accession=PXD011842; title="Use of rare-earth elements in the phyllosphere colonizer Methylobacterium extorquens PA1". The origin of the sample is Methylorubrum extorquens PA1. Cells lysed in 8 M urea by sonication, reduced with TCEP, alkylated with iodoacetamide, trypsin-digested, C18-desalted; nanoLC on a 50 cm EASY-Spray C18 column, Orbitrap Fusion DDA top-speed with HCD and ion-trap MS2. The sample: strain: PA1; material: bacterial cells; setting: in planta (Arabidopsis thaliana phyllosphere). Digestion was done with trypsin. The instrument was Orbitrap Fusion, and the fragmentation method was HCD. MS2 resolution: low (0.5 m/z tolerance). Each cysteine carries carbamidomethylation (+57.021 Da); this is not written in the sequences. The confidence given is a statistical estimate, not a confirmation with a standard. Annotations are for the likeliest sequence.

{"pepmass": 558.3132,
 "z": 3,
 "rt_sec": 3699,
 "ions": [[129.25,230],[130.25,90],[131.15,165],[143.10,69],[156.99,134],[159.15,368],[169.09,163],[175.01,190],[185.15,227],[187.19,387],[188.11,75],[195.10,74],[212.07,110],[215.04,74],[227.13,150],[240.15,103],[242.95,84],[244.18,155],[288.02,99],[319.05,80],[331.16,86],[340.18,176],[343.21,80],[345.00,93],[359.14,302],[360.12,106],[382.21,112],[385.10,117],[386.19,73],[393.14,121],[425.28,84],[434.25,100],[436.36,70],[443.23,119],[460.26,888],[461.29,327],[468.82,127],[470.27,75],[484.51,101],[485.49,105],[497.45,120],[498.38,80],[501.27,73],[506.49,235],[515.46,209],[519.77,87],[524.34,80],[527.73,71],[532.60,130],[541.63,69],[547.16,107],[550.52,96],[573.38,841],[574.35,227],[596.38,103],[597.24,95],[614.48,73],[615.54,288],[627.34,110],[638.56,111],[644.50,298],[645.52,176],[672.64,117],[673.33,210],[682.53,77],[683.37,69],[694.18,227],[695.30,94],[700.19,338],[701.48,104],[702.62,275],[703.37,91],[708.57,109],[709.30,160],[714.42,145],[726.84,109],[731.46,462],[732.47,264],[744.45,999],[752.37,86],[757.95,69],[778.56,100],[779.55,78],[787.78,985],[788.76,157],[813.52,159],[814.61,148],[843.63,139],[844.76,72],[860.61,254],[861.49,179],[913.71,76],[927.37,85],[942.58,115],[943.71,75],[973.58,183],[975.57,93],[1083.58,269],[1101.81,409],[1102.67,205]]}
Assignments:
a2 159.15
b2-H2O 169.09
y1 175.01
b2 187.19
b3-H2O 240.15
y3 359.14
y3+i 360.12
y4 460.26
y4+i 461.29
b11²⁺ 515.46
y5 573.38
y5+i 574.35
y12²⁺ 615.54
y6 644.50
b8 700.19
y14²⁺ 708.57
y7-NH3 714.42
y7 731.46
y7+i 732.47
y16²⁺ 787.78
b9 813.52
y8 860.61
y8+i 861.49
b10 942.58
b10+i 943.71
y9 973.58
y11 1101.81
y11+i 1102.67
Candidate: VSAADKGAIESAITALR, probability 99%
Formula: C71H125N21O25
Calculated mass: 1671.9155 Da
Mass error: +1.3 ppm
Intensity explained: 48%
Cleavages seen: 13 of 16
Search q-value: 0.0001
From protein: Chaperone protein DnaK (dnaK, A9W6R7)
Protein positions: 552-568
Order taken from the database: A4-D5, G7-A8, A15-L16